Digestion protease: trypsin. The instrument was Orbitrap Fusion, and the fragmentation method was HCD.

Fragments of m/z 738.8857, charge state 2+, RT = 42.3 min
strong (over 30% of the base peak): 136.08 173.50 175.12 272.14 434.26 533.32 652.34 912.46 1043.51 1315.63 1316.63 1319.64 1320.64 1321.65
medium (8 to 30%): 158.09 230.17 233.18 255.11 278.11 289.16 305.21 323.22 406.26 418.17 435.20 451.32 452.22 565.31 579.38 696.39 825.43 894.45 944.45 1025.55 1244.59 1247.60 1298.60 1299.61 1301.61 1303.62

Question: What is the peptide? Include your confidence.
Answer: [+304.2071]-EVYESIYNR (confidence 0.99)

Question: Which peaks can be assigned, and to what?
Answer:
  136.08 immonium Y
  158.09 y1-NH3
  175.12 y1
  272.14 y2-NH3
  278.11 internal-YN
  289.16 y2
  305.21 intact tag
  406.26 a1
  434.26 b1
  435.20 y3-NH3
  452.22 y3
  533.32 b2
  565.31 y4
  652.34 y5
  696.39 b3
  825.43 b4
  894.45 b5-H2O
  912.46 b5
  944.45 y7
  1025.55 b6
  1043.51 y8